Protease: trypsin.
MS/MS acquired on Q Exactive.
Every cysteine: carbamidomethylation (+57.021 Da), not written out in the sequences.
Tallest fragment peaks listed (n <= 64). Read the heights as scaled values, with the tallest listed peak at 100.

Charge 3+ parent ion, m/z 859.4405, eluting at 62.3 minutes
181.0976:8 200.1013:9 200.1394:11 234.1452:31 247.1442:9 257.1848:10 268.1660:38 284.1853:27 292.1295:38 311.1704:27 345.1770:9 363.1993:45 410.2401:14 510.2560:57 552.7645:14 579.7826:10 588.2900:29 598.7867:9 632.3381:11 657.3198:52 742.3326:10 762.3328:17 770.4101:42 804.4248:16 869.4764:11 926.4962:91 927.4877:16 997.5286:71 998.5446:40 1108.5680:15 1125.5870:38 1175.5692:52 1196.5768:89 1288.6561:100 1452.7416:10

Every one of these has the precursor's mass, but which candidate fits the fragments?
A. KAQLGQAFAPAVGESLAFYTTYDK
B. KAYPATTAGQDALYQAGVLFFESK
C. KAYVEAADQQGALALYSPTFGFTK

Answer: B

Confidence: firm
Ions assigned: 200.1013 internal-QA, 200.1394 b2+, 234.1452 y2+, 292.1295 internal-YQ, 345.1770 y3-H2O+, 363.1993 b3+, 510.2560 y4+, 552.7645 b11++, 579.7826 b12-NH3++, 588.2900 b12++, 632.3381 b6+, 657.3198 y5+, 770.4101 y6+, 804.4248 b8+, 869.4764 y7+, 926.4962 y8+, 997.5286 y9+, 1108.5680 y10-NH3+, 1125.5870 y10+, 1175.5692 b12+, 1288.6561 b13+